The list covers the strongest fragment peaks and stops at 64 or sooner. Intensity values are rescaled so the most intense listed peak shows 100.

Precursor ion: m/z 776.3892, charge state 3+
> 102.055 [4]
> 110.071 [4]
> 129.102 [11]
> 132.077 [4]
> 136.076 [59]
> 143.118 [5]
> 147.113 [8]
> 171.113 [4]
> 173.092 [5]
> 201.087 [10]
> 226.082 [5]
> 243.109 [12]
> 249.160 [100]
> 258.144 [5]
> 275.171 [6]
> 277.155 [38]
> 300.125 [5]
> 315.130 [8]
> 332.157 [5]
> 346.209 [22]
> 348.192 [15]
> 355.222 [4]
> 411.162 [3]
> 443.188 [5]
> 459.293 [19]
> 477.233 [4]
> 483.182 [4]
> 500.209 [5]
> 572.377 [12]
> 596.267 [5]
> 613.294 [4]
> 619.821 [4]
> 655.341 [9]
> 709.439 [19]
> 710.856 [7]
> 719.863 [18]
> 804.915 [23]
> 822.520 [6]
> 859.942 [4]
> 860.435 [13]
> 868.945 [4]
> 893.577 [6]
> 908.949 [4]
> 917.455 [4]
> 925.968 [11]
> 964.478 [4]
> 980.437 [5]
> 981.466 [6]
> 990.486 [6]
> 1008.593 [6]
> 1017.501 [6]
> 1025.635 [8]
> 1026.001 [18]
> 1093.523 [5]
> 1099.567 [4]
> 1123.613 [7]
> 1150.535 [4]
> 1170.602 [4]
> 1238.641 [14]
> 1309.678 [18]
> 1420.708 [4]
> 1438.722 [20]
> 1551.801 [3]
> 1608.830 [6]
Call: YIAENQGIEADDDALHIIAQK
Assignment confidence: 99%
Chemical formula: C101H159N27O36 | Calculated mass: 2326.1441 Da | Precursor error: +0.7 ppm | Intensity explained: 87%
What each peak is: [(147.11, "y1"), (275.17, "y2"), (346.21, "y3"), (459.29, "y4"), (572.38, "y5"), (709.44, "y6"), (355.22, "y6^2+"), (822.52, "y7"), (1008.59, "y9"), (1123.61, "y10"), (1238.64, "y11"), (619.82, "y11^2+"), (1309.68, "y12"), (655.34, "y12^2+"), (1438.72, "y13"), (719.86, "y13^2+"), (1551.80, "y14"), (1608.83, "y15"), (804.92, "y15^2+"), (868.95, "y16^2+"), (925.97, "y17^2+"), (990.49, "y18^2+"), (1026.00, "y19^2+"), (277.16, "b2"), (348.19, "b3"), (477.23, "b4"), (129.10, "y1-H2O"), (258.14, "y2-NH3"), (1420.71, "y13-H2O"), (710.86, "y13-H2O^2+"), (859.94, "y16-H2O^2+"), (860.44, "y16-NH3^2+"), (917.46, "y17-NH3^2+"), (1017.50, "y19-NH3^2+"), (249.16, "a2"), (143.12, "int(GI-CO)"), (171.11, "int(GI)"), (173.09, "int(AE-CO)"), (201.09, "int(AE)"), (243.11, "int(NQ)"), (315.13, "int(AEN)"), (443.19, "int(AENQ)"), (102.06, "imm E"), (110.07, "imm H"), (136.08, "imm Y")]

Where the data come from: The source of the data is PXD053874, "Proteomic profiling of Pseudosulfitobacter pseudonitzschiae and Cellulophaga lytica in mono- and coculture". The study's record names Cellulophaga lytica and Pseudosulfitobacter pseudonitzschiae. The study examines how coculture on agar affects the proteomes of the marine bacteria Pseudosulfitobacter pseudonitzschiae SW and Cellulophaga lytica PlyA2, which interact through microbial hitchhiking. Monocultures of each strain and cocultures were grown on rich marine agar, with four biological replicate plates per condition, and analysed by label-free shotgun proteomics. Recorded for this sample: material: cells from agar colonies; medium: RMAR agar (1.2% agar). Digestion: trypsin. The mass spectrometer used was Orbitrap Exploris 480, with HCD as the fragmentation method.